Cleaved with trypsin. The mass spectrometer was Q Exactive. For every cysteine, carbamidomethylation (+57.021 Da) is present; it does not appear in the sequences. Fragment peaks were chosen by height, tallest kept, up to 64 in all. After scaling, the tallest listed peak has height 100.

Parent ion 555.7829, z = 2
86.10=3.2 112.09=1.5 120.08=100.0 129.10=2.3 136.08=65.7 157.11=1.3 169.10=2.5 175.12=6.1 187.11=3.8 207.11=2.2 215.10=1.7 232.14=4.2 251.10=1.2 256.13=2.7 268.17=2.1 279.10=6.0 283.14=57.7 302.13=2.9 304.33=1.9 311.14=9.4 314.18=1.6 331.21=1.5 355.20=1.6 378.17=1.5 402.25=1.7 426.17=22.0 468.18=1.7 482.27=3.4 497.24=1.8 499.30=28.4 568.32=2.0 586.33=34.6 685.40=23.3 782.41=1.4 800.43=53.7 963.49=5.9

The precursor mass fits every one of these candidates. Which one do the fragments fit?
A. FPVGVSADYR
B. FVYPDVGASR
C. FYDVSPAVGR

C. Compare the matched b and y ions: 2 for A, 2 for B and 11 for C.

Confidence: high
Peak assignments:
m/z 112.09: imm(R-17)
m/z 120.08: imm(F)
m/z 136.08: imm(Y)
m/z 157.11: y1-18
m/z 169.10: int(PA)
m/z 175.12: y1
m/z 187.11: int(VS)
m/z 215.10: int(DV)
m/z 232.14: y2
m/z 251.10: int(YD-28)
m/z 256.13: int(SPA)
m/z 268.17: int(PAV)
m/z 279.10: int(YD)
m/z 283.14: a2
m/z 302.13: int(DVS)
m/z 311.14: b2
m/z 314.18: y3-17
m/z 331.21: y3
m/z 355.20: int(VSPA)
m/z 378.17: int(YDV)
m/z 402.25: y4
m/z 426.17: b3
m/z 482.27: y5-17
m/z 499.30: y5
m/z 568.32: y6-18
m/z 586.33: y6
m/z 685.40: y7
m/z 782.41: y8-18
m/z 800.43: y8
m/z 963.49: y9